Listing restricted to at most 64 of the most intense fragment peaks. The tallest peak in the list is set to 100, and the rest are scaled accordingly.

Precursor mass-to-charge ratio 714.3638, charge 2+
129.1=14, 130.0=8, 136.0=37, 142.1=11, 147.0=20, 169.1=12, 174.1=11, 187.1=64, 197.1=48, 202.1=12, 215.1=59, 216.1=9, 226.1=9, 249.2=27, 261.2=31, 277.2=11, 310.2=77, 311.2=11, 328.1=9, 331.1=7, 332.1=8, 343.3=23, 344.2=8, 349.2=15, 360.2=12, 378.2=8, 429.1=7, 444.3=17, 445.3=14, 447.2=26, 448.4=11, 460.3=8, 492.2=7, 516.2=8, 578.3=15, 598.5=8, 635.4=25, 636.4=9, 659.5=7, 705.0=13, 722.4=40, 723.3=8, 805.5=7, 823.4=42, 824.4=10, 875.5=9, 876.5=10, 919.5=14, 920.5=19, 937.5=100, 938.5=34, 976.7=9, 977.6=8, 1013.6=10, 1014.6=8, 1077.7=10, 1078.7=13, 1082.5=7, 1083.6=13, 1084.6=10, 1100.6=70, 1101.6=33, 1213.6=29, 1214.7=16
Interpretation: LTLYNTSGMSVNK, very strong, 99%
Chemical formula: C61H102N16O21S
Share of listed intensity explained: 72%
Bond coverage: 11 of 12
From protein: MurNAc-LAA domain-containing protein (Ccel_2221, B8I4Q9)
Order not shown by the fragments: L1-T2
Peak identities:
129.1=14 <y1-H2O>, 130.0=8 <none>, 136.0=37 <imm Y>, 142.1=11 <none>, 147.0=20 <y1>, 169.1=12 <none>, 174.1=11 <none>, 187.1=64 <a2>, 197.1=48 <b2-H2O>, 202.1=12 <none>, 215.1=59 <b2>, 216.1=9 <none>, 226.1=9 <none>, 249.2=27 <none>, 261.2=31 <y2>, 277.2=11 <none>, 310.2=77 <b3-H2O>, 311.2=11 <none>, 328.1=9 <b3>, 331.1=7 <none>, 332.1=8 <none>, 343.3=23 <y3-NH3>, 344.2=8 <none>, 349.2=15 <none>, 360.2=12 <y3>, 378.2=8 <none>, 429.1=7 <y4-H2O>, 444.3=17 <none>, 445.3=14 <none>, 447.2=26 <y4>, 448.4=11 <y4 isotope>, 460.3=8 <none>, 492.2=7 <none>, 516.2=8 <none>, 578.3=15 <y5>, 598.5=8 <none>, 635.4=25 <y6>, 636.4=9 <y6 isotope>, 659.5=7 <none>, 705.0=13 <none>, 722.4=40 <y7>, 723.3=8 <y7 isotope>, 805.5=7 <y8-H2O>, 823.4=42 <y8>, 824.4=10 <y8 isotope>, 875.5=9 <none>, 876.5=10 <none>, 919.5=14 <y9-H2O>, 920.5=19 <y9-NH3>, 937.5=100 <y9>, 938.5=34 <y9 isotope>, 976.7=9 <none>, 977.6=8 <none>, 1013.6=10 <none>, 1014.6=8 <none>, 1077.7=10 <none>, 1078.7=13 <none>, 1082.5=7 <y10-H2O>, 1083.6=13 <none>, 1084.6=10 <none>, 1100.6=70 <y10>, 1101.6=33 <y10 isotope>, 1213.6=29 <y11>, 1214.7=16 <y11 isotope>

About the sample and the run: A four-species synthetic wetland community (cellulolytic fermenter, sulfate reducer, hydrogenotrophic and acetoclastic methanogens) was grown on cellulose for 7 days, with or without daily sulfate addition, to study cross-feeding and the response to sulfate intrusion. Conditions of this sample: organism: Ruminiclostridium cellulolyticum + Desulfovibrio vulgaris + Methanospirillum hungatei + Methanosaeta concilii; strain: H10 + Hildenborough + JF-1 + GP6; material: cells (quad-culture cell pellet); medium: modified VM medium with 10 g/L cellulose. Digestion: trypsin. Spectra were acquired by HCD fragmentation; the instrument was LTQ Orbitrap Elite. Fragment tolerance: 0.5 m/z.